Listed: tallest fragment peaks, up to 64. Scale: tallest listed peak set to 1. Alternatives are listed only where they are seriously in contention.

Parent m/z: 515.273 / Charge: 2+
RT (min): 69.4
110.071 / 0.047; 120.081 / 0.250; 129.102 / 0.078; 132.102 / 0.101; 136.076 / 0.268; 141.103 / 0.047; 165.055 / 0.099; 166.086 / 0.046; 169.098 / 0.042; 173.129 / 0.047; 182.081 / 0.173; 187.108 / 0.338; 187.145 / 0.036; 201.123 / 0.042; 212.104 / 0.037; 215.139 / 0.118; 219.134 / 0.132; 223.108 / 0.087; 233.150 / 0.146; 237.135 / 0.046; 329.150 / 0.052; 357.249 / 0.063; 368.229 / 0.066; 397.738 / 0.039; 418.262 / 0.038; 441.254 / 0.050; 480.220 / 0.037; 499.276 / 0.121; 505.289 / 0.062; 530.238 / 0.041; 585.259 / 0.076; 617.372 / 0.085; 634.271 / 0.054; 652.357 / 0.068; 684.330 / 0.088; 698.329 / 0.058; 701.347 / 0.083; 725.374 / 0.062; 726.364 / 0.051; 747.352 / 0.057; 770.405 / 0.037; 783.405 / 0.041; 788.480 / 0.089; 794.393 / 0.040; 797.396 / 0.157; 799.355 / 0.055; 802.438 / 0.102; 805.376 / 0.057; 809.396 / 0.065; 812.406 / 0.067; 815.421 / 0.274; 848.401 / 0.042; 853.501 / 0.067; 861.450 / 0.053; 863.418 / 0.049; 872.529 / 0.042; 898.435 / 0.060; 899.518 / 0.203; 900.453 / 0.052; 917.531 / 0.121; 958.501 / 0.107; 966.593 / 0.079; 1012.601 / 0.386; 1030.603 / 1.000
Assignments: [(110.071, "immonium H"), (120.081, "immonium F"), (132.102, "y1"), (141.103, "a2"), (169.098, "b2"), (215.139, "y2-H2O"), (233.150, "y2"), (698.329, "b7"), (797.396, "b8"), (861.450, "y8"), (958.501, "y9")]
Best candidate: APSSAHFVTL
Reliability: almost certain
Mods: none | Chemical formula: C47H72N12O14 | Explained intensity: 17% | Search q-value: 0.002 | Source protein: Poly [ADP-ribose] polymerase 2 (PARP2, Q9UGN5) | Position in protein: 522-531 | Protein's organism: Homo sapiens | Measured neutral mass: 1028.531 Da

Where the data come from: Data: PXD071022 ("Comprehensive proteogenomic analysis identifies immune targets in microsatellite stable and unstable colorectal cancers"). Sample source (organism): Homo sapiens. Recorded for this sample: material: primary tumor tissue (colon); clinical group: colorectal adenocarcinoma; extract: HLA class I peptides (W6/32 immunoprecipitation). These peptides were analyzed without prior protease digestion. Measurements were performed with Orbitrap Ascend as the instrument.